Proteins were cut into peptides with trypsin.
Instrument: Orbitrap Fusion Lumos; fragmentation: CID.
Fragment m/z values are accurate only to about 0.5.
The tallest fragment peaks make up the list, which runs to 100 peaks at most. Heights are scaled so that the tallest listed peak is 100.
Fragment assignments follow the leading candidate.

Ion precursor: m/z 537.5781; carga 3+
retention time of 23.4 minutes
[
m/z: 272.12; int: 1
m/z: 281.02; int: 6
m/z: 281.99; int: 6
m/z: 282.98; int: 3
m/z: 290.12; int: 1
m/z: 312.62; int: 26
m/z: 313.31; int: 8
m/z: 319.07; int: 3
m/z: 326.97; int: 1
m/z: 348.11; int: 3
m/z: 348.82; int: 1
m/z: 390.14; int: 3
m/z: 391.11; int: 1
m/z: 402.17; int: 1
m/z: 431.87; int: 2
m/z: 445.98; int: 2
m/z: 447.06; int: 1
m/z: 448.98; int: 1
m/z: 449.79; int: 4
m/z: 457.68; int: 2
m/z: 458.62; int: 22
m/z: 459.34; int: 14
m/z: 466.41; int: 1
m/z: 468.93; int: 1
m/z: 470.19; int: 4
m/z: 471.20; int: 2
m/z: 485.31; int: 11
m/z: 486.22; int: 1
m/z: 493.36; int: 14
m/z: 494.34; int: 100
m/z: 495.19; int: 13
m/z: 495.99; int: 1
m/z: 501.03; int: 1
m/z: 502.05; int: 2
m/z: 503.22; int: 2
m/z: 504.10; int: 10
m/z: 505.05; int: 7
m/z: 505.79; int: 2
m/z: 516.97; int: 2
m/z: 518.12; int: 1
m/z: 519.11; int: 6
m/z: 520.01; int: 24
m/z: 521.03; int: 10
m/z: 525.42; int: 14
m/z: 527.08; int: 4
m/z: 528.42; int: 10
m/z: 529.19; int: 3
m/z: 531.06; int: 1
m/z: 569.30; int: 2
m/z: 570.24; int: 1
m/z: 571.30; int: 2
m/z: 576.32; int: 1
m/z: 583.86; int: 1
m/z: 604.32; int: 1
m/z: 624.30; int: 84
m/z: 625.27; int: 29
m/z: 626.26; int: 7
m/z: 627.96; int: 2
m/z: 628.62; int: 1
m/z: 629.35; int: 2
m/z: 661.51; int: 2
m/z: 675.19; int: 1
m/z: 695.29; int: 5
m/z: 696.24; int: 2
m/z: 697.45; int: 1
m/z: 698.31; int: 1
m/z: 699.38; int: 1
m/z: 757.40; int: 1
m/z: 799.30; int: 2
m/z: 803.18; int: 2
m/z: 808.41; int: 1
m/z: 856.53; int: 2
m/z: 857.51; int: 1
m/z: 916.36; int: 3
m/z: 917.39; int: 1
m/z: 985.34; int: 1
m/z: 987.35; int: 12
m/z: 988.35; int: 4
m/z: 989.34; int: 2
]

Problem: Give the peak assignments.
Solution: 470.19 = y4; 527.08 = y5 +G; 624.30 = y6 +P; 312.62 = y6(2+); 695.29 = y7 +A; 348.11 = y7(2+); 504.10 = y10(2+) +AQL; 803.18 = b7; 916.36 = b8 +L; 458.62 = b8(2+); 987.35 = b9 +A; 494.34 = b9(2+); 449.79 = b8-18(2+); 485.31 = b9-18(2+); 471.20 = y4 13C; 625.27 = y6 13C; 696.24 = y7 13C; 917.39 = b8 13C; 988.35 = b9 13C

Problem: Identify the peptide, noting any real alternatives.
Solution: EC(+57.02)PGC(+57.02)AQLAPGPTPR, 90%